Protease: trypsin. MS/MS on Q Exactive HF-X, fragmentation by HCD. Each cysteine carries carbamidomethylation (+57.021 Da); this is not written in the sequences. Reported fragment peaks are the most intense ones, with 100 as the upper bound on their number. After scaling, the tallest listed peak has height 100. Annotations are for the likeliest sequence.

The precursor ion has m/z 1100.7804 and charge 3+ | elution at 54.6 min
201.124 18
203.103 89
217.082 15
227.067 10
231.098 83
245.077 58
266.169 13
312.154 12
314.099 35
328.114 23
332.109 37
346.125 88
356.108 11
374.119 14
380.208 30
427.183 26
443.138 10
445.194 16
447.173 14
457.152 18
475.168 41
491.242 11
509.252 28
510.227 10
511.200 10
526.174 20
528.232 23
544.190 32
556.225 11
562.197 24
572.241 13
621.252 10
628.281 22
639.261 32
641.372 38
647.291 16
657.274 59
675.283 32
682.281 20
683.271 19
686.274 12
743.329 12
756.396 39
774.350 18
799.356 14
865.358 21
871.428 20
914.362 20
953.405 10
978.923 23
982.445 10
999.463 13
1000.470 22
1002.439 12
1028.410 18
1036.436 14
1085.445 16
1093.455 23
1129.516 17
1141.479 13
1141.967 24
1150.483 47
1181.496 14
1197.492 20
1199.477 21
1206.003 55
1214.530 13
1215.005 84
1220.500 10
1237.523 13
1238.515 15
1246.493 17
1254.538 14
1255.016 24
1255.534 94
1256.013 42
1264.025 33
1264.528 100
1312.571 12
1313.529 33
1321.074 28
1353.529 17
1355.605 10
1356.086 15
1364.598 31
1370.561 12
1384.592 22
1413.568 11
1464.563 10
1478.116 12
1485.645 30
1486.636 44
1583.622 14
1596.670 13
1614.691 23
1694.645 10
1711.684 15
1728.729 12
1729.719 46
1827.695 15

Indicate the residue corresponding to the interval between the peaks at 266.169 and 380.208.
With a residue mass of 114.043, asparagine (N) matches the gap of 114.039.

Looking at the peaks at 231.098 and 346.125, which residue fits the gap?
A gap of 115.027 fits aspartate (D), residue mass 115.027.

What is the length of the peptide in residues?
28 amino acid residues.

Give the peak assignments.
{"201.124": "internal SL", "203.103": "a2", "217.082": "internal ES", "227.067": "internal ED-H2O", "231.098": "b2", "245.077": "internal ED", "266.169": "y2", "314.099": "internal DES-H2O", "328.114": "b3-H2O", "332.109": "internal DES", "346.125": "b3", "356.108": "internal EDE-H2O", "374.119": "internal EDE", "380.208": "y3", "445.194": "internal DESL", "447.173": "a4", "457.152": "b4-H2O", "475.168": "b4", "491.242": "y4-H2O", "509.252": "y4", "544.190": "b5-H2O", "562.197": "b5", "628.281": "y11-H3PO4^2+", "641.372": "y5", "647.291": "a6", "657.274": "b6-H2O", "675.283": "b6", "743.329": "y13-H3PO4^2+", "756.396": "y6", "774.350": "b7", "865.358": "y15-H3PO4^2+", "871.428": "y7", "914.362": "y15^2+", "978.923": "y17-H3PO4^2+", "982.445": "y8-H2O", "1000.470": "y8", "1036.436": "y18-H3PO4^2+", "1085.445": "y18^2+", "1093.455": "y19-H3PO4^2+", "1129.516": "y9", "1150.483": "y20-H3PO4^2+", "1199.477": "y20^2+", "1215.005": "y21-H3PO4^2+", "1246.493": "b11", "1255.534": "y11-H3PO4", "1264.528": "y22-H3PO4^2+", "1313.529": "y22^2+", "1321.074": "y23-H3PO4^2+", "1353.529": "y11", "1364.598": "y24-H3PO4^2+", "1384.592": "y12-H3PO4", "1413.568": "y24^2+", "1464.563": "y12-H2O", "1478.116": "y25^2+", "1485.645": "y13-H3PO4", "1486.636": "y26-H3PO4^2+", "1583.622": "y13", "1614.691": "y14-H3PO4", "1694.645": "y14-H2O", "1729.719": "y15-H3PO4", "1827.695": "y15"}

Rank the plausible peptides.
#1 TEDESLVENNDNIDETEGS[Phospho]EEDDK[Label:2H(4)]ENDK[Label:2H(4)] (prob. 99%)